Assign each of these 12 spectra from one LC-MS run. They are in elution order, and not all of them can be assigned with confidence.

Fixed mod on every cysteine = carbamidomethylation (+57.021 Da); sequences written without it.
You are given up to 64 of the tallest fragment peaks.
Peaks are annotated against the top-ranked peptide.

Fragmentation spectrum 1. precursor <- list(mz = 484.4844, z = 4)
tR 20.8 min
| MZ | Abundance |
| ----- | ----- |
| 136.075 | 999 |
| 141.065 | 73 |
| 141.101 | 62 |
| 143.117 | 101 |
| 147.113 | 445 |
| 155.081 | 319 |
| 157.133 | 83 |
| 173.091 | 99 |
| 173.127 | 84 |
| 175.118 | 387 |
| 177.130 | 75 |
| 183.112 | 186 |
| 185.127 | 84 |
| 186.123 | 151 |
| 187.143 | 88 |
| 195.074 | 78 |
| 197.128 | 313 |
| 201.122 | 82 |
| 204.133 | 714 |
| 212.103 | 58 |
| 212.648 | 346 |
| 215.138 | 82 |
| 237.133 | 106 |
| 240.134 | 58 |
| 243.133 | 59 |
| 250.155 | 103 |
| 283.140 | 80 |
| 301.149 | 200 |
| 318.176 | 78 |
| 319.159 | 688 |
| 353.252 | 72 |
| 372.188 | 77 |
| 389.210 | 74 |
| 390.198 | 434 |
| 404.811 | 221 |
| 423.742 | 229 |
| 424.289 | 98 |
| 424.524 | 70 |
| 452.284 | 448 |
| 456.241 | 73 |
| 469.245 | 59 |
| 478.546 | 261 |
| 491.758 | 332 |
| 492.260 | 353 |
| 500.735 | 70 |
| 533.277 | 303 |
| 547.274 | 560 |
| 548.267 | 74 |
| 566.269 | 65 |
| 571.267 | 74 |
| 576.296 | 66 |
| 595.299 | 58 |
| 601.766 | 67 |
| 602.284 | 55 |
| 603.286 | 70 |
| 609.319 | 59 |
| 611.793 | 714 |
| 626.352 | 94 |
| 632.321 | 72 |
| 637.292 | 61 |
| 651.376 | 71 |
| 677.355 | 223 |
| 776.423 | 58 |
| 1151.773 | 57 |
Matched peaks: no assignments
Call: no reliable match

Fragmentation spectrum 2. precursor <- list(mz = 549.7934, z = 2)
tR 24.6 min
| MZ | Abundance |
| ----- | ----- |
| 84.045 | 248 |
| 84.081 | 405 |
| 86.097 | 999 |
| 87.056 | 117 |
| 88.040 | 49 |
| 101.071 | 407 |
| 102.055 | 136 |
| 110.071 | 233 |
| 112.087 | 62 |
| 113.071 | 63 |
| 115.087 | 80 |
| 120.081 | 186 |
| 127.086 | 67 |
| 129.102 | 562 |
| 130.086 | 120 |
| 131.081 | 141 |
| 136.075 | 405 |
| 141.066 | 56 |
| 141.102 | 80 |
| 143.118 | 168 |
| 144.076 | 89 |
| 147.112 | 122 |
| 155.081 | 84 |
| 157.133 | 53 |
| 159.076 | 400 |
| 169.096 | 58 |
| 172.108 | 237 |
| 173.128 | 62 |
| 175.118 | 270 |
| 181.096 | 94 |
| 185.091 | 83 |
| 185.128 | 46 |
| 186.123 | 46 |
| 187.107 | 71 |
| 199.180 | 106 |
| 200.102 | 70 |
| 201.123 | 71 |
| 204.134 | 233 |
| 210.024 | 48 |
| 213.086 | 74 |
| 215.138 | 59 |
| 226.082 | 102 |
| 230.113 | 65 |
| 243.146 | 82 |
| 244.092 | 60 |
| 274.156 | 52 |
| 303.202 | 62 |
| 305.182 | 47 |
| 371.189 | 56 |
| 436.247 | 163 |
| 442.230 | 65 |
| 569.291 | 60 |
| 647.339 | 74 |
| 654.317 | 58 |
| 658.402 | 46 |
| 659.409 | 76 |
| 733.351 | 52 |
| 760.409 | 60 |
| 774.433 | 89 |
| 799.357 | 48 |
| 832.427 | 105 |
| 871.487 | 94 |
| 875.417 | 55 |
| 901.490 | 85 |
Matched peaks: no assignments
Call: no confident match

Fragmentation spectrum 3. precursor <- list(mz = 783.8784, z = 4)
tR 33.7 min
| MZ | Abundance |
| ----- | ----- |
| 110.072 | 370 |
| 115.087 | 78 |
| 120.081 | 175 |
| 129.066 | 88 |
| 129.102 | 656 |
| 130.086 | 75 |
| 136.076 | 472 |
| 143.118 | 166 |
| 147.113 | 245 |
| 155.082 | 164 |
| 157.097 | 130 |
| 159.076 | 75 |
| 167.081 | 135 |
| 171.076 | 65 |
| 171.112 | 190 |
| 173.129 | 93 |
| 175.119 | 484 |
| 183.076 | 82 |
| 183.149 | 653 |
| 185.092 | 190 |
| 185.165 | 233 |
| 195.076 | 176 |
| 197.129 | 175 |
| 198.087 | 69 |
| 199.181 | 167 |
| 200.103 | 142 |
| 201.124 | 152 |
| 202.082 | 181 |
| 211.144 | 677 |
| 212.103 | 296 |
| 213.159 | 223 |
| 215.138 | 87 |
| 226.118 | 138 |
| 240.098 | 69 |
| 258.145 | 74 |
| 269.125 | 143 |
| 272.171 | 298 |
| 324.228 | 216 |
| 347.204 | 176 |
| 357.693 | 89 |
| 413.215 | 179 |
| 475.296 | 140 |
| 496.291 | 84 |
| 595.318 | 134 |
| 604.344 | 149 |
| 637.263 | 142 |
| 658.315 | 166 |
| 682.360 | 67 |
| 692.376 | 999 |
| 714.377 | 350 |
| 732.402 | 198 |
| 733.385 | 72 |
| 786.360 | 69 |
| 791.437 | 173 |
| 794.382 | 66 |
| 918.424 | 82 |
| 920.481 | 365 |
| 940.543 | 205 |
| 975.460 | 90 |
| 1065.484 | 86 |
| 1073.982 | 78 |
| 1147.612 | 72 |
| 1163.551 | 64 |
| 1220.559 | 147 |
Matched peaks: no assignments
Call: no confident match
Several fragments fit a peptide of similar m/z: GDTM[Oxidation]NIEVPPPEPR, 2+, precursor 784.38. Ions: y1 at 175.12, y2 at 272.17, y5 at 595.32, y6 at 692.38, y7 at 791.44, y8 at 920.48, y10 at 1147.61

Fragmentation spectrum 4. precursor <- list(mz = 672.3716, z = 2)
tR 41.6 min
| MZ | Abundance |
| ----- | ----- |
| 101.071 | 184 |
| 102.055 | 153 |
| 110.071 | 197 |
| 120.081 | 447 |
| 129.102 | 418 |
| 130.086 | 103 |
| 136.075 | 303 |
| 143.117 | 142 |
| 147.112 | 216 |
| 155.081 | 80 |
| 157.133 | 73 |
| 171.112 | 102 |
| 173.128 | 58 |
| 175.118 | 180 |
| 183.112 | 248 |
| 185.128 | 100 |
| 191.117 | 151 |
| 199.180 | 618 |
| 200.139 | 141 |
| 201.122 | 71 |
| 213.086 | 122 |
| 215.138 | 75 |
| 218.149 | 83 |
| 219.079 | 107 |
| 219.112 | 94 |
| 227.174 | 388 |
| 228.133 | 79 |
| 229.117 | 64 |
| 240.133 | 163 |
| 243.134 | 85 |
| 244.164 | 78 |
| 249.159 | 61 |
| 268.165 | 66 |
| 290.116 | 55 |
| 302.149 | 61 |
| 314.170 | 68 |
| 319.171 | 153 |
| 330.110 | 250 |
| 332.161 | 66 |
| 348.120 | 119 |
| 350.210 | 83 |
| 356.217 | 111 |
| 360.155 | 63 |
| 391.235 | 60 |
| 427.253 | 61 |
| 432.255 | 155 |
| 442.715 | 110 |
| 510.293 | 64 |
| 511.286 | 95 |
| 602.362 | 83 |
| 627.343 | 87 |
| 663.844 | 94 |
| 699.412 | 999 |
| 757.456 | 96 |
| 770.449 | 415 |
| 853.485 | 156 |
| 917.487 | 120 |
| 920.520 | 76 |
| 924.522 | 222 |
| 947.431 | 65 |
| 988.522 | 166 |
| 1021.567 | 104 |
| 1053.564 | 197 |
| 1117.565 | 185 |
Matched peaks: no assignments
Call: no confident match

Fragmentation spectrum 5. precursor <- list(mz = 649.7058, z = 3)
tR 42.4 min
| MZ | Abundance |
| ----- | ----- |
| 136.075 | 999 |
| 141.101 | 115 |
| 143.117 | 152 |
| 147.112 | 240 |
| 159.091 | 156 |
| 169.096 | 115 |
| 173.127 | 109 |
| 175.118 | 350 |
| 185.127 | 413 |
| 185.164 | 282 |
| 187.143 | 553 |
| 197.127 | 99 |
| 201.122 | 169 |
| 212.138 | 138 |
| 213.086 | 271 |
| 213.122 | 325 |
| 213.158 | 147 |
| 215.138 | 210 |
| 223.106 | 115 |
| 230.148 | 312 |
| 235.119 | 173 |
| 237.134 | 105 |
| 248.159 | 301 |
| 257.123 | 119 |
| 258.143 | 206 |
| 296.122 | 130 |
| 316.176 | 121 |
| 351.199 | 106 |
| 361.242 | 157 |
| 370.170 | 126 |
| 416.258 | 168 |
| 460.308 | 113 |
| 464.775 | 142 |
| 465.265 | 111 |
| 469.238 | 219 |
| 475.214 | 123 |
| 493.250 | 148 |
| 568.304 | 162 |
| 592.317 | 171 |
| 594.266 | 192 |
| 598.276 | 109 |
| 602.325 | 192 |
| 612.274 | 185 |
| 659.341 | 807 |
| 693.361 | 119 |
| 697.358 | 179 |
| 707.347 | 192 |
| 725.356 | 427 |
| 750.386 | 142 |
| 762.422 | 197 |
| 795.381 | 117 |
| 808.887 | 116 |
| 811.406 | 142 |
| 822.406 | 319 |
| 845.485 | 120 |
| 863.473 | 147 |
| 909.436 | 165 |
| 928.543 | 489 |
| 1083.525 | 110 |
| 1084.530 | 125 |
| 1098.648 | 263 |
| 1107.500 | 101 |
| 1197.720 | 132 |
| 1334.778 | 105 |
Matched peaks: no assignments
Call: no peptide assigned

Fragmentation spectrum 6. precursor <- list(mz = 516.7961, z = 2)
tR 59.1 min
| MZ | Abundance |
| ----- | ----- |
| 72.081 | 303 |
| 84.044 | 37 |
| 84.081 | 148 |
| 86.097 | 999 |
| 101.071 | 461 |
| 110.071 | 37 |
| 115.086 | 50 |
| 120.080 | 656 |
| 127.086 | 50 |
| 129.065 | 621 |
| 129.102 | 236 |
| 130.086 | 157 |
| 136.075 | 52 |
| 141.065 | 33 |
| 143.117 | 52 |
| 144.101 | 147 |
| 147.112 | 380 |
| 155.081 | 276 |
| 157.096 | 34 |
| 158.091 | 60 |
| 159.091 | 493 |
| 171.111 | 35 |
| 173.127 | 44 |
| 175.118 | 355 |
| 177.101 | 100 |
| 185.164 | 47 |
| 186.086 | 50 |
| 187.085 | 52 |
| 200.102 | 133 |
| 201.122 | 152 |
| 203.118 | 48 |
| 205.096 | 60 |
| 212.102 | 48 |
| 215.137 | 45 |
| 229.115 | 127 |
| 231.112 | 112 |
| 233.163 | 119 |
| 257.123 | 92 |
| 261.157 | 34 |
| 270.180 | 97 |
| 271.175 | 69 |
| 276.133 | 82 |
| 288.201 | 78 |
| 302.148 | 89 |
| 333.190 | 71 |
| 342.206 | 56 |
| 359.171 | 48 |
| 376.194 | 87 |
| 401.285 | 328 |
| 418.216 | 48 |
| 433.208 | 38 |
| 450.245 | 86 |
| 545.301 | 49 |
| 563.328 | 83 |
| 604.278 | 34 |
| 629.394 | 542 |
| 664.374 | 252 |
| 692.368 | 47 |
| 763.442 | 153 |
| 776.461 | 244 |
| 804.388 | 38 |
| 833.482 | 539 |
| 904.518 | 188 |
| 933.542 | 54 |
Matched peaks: no assignments
Call: no peptide assigned

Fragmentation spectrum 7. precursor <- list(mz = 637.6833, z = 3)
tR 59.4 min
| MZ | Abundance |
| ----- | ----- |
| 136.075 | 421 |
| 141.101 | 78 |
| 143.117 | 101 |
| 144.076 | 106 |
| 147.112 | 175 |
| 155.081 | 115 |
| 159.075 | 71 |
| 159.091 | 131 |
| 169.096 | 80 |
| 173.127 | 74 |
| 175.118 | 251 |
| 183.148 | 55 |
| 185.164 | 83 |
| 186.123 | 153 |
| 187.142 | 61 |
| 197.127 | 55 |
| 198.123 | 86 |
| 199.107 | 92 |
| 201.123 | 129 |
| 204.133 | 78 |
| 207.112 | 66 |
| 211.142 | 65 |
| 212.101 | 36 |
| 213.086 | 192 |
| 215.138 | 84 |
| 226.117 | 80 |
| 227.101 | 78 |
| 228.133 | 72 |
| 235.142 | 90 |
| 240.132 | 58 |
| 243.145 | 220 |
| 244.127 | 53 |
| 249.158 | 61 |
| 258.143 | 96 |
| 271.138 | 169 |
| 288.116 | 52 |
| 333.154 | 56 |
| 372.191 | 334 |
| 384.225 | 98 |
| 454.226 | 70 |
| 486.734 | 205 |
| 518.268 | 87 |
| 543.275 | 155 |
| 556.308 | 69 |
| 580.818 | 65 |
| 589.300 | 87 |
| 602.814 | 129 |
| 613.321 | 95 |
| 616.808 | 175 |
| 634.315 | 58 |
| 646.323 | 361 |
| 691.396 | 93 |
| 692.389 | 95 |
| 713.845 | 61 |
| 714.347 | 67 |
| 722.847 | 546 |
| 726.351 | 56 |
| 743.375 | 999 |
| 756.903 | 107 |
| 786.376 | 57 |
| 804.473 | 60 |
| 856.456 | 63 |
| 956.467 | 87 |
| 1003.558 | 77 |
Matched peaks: no assignments
Call: unknown

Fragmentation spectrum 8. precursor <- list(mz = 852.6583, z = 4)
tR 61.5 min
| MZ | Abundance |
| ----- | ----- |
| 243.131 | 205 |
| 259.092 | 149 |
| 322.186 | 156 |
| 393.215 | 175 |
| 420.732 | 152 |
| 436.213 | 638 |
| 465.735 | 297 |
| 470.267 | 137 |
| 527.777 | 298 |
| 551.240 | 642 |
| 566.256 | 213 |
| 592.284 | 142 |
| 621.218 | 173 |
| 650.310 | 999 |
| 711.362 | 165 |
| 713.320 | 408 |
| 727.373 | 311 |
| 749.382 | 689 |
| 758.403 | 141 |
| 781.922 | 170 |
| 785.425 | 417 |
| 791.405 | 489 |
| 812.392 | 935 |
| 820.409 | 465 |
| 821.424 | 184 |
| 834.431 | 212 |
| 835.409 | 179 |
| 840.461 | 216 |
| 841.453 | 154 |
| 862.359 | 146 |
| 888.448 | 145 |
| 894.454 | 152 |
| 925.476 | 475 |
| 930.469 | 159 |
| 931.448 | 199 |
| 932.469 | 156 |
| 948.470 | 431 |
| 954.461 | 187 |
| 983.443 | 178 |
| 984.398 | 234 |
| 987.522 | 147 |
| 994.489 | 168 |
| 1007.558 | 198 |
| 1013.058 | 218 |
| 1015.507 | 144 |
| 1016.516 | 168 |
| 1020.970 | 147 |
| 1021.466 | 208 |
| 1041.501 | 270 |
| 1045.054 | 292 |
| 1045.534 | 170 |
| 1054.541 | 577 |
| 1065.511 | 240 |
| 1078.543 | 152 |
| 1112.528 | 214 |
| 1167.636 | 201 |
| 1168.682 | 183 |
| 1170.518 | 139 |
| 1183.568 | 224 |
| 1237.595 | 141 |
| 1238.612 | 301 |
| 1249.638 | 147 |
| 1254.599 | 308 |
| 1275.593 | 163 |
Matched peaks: no assignments
Call: not identified

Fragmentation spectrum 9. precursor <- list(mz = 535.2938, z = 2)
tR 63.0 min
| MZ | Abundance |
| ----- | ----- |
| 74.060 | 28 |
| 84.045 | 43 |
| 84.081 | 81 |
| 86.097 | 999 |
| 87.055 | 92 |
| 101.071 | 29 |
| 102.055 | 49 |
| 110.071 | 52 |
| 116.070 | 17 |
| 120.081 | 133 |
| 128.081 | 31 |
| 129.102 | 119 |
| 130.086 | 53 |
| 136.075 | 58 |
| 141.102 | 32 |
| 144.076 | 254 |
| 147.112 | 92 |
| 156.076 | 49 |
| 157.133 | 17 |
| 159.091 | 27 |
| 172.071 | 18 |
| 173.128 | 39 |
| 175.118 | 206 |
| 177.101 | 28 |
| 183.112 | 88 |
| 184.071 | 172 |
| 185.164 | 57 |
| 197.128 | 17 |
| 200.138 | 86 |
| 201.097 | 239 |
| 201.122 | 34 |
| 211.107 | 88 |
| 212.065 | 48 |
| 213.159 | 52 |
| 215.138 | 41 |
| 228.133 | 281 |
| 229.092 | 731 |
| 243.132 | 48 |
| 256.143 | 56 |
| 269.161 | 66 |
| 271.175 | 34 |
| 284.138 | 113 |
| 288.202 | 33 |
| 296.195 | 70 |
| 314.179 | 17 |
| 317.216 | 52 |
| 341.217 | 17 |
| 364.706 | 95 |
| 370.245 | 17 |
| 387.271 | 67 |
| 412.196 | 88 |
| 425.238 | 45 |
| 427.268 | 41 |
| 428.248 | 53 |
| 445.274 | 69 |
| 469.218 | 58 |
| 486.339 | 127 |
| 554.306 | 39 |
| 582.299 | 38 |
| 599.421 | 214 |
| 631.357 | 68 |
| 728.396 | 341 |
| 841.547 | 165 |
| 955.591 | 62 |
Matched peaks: no assignments
Call: unassigned

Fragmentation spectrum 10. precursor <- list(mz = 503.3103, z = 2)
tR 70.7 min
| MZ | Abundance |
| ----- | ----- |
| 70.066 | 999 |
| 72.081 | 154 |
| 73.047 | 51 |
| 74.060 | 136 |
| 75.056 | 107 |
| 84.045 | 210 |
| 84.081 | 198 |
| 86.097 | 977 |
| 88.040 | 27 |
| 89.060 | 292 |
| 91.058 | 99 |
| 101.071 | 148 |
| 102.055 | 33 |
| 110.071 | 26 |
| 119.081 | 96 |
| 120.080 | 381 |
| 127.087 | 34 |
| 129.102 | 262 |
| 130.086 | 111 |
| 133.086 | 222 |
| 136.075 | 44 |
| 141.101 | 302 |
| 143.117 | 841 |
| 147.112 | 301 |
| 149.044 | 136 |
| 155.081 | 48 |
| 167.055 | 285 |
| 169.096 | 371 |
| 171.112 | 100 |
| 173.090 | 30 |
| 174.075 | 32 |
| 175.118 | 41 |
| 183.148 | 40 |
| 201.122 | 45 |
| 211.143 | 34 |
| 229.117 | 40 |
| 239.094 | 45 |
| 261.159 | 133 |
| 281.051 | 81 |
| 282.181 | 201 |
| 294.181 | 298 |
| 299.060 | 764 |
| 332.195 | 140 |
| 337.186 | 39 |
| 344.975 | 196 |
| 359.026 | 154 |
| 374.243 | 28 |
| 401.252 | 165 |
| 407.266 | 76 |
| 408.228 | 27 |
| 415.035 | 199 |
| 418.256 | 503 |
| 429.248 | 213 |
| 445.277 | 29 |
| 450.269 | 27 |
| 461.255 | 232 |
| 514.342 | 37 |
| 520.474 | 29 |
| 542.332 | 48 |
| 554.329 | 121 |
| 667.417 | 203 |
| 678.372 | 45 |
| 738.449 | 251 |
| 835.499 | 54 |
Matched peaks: no assignments
Call: no confident match

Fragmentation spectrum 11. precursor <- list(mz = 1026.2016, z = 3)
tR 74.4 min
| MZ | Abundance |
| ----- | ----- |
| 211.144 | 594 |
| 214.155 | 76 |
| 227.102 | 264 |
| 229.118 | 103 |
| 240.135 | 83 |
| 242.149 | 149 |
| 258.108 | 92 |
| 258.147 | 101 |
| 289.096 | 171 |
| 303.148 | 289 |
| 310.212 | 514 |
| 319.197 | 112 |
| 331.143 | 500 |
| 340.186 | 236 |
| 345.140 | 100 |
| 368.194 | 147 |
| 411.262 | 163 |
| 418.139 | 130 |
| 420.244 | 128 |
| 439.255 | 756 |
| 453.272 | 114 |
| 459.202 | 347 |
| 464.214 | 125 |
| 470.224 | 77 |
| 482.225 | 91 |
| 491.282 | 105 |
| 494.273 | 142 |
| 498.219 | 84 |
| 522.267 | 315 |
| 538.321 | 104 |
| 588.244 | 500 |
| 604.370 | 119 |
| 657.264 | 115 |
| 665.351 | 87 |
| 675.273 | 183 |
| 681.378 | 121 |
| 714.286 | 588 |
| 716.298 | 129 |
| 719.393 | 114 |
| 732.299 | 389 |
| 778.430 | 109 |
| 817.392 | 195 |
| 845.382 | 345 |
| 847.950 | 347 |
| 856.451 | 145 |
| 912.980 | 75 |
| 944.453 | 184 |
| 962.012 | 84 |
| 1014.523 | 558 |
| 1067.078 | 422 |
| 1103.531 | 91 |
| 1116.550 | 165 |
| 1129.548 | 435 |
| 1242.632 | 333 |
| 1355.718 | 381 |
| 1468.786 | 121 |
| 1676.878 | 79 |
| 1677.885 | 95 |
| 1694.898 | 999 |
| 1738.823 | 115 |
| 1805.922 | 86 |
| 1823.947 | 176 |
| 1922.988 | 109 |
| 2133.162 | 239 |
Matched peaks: no assignments
Call: unidentified

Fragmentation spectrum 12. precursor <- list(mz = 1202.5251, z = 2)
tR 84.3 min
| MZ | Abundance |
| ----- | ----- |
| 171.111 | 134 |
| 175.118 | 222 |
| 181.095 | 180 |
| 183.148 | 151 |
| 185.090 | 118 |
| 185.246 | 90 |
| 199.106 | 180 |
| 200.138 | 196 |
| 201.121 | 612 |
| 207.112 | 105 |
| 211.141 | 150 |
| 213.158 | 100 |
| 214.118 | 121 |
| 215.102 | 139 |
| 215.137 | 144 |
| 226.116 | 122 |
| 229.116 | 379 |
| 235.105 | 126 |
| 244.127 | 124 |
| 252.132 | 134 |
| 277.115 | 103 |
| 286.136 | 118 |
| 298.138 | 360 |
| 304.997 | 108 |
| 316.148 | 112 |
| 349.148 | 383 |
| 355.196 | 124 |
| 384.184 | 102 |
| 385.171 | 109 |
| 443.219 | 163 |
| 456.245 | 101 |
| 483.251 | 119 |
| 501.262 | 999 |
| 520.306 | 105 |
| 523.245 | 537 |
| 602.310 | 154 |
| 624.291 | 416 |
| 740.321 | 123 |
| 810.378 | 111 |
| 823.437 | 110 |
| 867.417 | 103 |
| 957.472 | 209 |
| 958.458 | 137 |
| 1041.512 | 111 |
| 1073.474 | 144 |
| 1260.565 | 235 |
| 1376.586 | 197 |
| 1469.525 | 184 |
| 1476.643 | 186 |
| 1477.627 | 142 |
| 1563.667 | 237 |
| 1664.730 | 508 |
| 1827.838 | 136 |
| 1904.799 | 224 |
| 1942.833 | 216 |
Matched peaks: no assignments
Call: not identified

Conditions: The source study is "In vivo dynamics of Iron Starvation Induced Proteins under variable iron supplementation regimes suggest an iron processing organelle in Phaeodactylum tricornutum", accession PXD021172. Organism: Phaeodactylum tricornutum. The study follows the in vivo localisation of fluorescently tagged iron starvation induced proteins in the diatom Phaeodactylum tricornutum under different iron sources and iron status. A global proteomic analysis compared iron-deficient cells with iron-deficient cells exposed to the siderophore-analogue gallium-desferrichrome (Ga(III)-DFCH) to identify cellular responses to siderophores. Recorded for this sample: material: cells. Digestion: trypsin. Source instrument: Q Exactive Plus.